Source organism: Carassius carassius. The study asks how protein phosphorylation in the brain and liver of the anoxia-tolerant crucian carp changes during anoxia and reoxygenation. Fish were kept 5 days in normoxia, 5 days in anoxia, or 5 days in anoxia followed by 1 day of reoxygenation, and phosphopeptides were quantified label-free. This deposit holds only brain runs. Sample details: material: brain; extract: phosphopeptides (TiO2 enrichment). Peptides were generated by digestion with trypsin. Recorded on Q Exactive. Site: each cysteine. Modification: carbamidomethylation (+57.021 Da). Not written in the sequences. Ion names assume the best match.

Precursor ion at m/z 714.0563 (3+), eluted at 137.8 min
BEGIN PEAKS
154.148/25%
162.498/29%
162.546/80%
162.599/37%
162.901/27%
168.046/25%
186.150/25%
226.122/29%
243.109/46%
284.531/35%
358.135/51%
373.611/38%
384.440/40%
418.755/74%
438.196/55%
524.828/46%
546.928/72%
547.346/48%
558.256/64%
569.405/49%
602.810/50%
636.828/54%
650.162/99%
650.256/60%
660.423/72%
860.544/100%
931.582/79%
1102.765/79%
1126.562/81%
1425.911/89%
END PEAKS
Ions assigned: y5 (547.35), y6 +L (660.42), y8 +SI (860.54), y9 +A (931.58), b2 +NQ (243.11), b3 +D (358.14), b5 +LS (558.26)
Candidate: NQDLSPTPVEQASILSLVTK - 90%
Mods: none
Formula: C93H158N24O33
Mass error: +2.2 ppm
Explained intensity: 28%
Neutral mass: 2139.147 Da